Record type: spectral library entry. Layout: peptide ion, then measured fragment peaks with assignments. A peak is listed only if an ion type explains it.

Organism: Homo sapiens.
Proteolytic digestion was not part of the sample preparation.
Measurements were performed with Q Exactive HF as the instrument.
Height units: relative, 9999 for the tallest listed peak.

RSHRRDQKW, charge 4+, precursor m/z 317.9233
m/z:1064.577; rel_int:2622; label:b(8)
m/z:919.461; rel_int:615; label:b(7)-NH3
m/z:808.427; rel_int:2276; label:b(6)
m/z:791.401; rel_int:3414; label:b(6)-NH3
m/z:693.400; rel_int:342; label:b(5)
m/z:634.839; rel_int:1784; label:precursor^2
m/z:537.300; rel_int:134; label:b(4)
m/z:468.747; rel_int:236; label:b(7)^2
m/z:404.718; rel_int:478; label:b(6)^2
m/z:381.199; rel_int:246; label:b(3)
m/z:244.140; rel_int:205; label:b(2)
m/z:205.097; rel_int:635; label:y(1)
m/z:159.092; rel_int:9999; label:immonium W
m/z:112.087; rel_int:403; label:immonium R-NH3
m/z:110.072; rel_int:751; label:immonium H
ID confidence: almost certain, 99%

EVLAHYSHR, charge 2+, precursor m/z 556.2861
m/z:883.451; rel_int:6049; label:y(7)
m/z:770.369; rel_int:9999; label:y(6)
m/z:699.333; rel_int:9718; label:y(5)
m/z:562.274; rel_int:8887; label:y(4)
m/z:550.299; rel_int:721; label:b(5)
m/z:547.280; rel_int:735; label:precursor-H2O^2
m/z:532.286; rel_int:1075; label:b(5)-H2O
m/z:442.231; rel_int:431; label:y(7)^2
m/z:399.210; rel_int:2959; label:y(3)
m/z:385.688; rel_int:918; label:y(6)^2
m/z:372.167; rel_int:519; label:internal AHY
m/z:350.170; rel_int:894; label:y(5)^2
m/z:342.202; rel_int:1337; label:b(3)
m/z:324.191; rel_int:1437; label:b(3)-H2O
m/z:322.187; rel_int:650; label:internal LAH
m/z:229.118; rel_int:5753; label:b(2)
m/z:211.108; rel_int:1388; label:b(2)-H2O
m/z:209.103; rel_int:613; label:internal AH
m/z:201.124; rel_int:7587; label:a(2)
m/z:185.127; rel_int:360; label:internal LA
m/z:175.119; rel_int:4962; label:y(1)
m/z:157.134; rel_int:501; label:internal LA-CO
m/z:136.075; rel_int:480; label:immonium Y
m/z:110.072; rel_int:5418; label:immonium H
m/z:102.055; rel_int:819; label:a(1)
m/z:86.097; rel_int:6034; label:immonium L/I
m/z:84.045; rel_int:956; label:immonium E-H2O
ID confidence: almost certain, 99%

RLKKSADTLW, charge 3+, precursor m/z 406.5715
m/z:1013.610; rel_int:5122; label:b(9)
m/z:995.602; rel_int:1945; label:b(9)-H2O
m/z:985.615; rel_int:4671; label:a(9)
m/z:900.526; rel_int:4254; label:b(8)
m/z:882.519; rel_int:2811; label:b(8)-H2O
m/z:799.479; rel_int:3761; label:b(7)
m/z:781.472; rel_int:322; label:b(7)-H2O
m/z:684.449; rel_int:2418; label:b(6)
m/z:666.439; rel_int:290; label:b(6)-H2O
m/z:613.410; rel_int:422; label:b(5)
m/z:526.384; rel_int:842; label:b(4)
m/z:398.288; rel_int:713; label:b(3)
m/z:205.097; rel_int:8544; label:y(1)
m/z:187.087; rel_int:1006; label:y(1)-H2O
m/z:159.092; rel_int:6994; label:immonium W
m/z:86.097; rel_int:9999; label:immonium L/I
ID confidence: almost certain, 99%

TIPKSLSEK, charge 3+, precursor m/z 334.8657
m/z:691.399; rel_int:1691; label:y(6)
m/z:563.305; rel_int:3469; label:y(5)
m/z:545.295; rel_int:473; label:y(5)-H2O
m/z:476.272; rel_int:227; label:y(4)
m/z:394.730; rel_int:491; label:y(7)^2
m/z:363.189; rel_int:627; label:y(3)
m/z:288.156; rel_int:227; label:internal SLS
m/z:276.156; rel_int:295; label:y(2)
m/z:258.145; rel_int:417; label:y(2)-H2O
m/z:226.156; rel_int:1050; label:internal PK
m/z:215.139; rel_int:754; label:b(2)
m/z:201.124; rel_int:191; label:internal SL
m/z:187.145; rel_int:9999; label:a(2)
m/z:173.129; rel_int:241; label:internal SL-CO
m/z:173.092; rel_int:200; label:y(3)-H2O^2
m/z:147.113; rel_int:1271; label:y(1)
m/z:130.087; rel_int:615; label:y(1)-NH3
m/z:129.103; rel_int:7021; label:y(1)-H2O
m/z:102.055; rel_int:268; label:immonium E
m/z:86.097; rel_int:4033; label:immonium L/I
m/z:84.081; rel_int:3340; label:immonium K-NH3
m/z:84.045; rel_int:678; label:immonium E-H2O
m/z:74.061; rel_int:1092; label:y(1)^2
m/z:70.066; rel_int:6166; label:immonium P
ID confidence: almost certain, 99%

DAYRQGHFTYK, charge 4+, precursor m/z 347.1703
m/z:558.291; rel_int:3025; label:y(4)
m/z:411.225; rel_int:2411; label:y(3)
m/z:310.176; rel_int:1771; label:y(2)
m/z:187.072; rel_int:1183; label:b(2)
m/z:159.077; rel_int:4655; label:a(2)
m/z:147.113; rel_int:3247; label:y(1)
m/z:136.076; rel_int:8002; label:immonium Y
m/z:130.087; rel_int:3340; label:y(1)-NH3
m/z:129.103; rel_int:5932; label:y(1)-H2O
m/z:120.081; rel_int:9999; label:immonium F
ID confidence: almost certain, 99%